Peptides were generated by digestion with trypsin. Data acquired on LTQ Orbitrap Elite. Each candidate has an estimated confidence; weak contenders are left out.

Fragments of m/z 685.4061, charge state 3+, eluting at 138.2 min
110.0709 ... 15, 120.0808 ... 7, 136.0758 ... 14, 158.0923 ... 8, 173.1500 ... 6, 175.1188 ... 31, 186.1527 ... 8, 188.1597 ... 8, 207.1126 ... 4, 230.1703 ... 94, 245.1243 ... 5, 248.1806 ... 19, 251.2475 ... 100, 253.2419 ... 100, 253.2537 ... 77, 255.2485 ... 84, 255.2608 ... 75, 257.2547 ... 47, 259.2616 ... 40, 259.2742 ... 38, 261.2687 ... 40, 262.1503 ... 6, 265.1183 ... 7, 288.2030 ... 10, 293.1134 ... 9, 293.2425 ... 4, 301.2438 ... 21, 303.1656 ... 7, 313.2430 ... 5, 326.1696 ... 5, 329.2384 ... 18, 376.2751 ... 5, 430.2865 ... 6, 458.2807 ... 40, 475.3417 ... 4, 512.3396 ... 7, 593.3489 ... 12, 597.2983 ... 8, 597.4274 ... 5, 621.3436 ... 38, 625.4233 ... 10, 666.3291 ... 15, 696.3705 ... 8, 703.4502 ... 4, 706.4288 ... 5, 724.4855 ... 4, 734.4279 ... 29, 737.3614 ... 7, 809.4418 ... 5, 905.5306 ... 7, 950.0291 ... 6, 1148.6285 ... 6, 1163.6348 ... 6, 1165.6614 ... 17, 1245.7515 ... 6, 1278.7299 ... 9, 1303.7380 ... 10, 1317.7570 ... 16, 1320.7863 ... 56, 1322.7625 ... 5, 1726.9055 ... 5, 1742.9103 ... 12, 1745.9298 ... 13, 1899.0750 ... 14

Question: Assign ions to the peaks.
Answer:
ion	m/z
y1 +R	175.1188
y2 +S	262.1503
y5 +SFT	597.2983
y6 +V	696.3705
y10	1320.7863
b1 +(tmt)-V	329.2384
b2 +E	458.2807
b3 +Y	621.3436
b4 +L	734.4279
b7 +PGK(tmt)	1245.7515
y1-NH3	158.0923
y2-NH3	245.1243
a1	301.2438
a2	430.2865
a3	593.3489
a4	706.4288
internal PGK(tmt)	512.3396
internal LPGK(tmt)	625.4233
imm F	120.0808
imm Y	136.0758
intact tag	230.1703

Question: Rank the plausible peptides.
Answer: (tmt)-VEYLPGK(tmt)IVSFTSR, 0.99

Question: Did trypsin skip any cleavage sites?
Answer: 1 left uncut: after K7.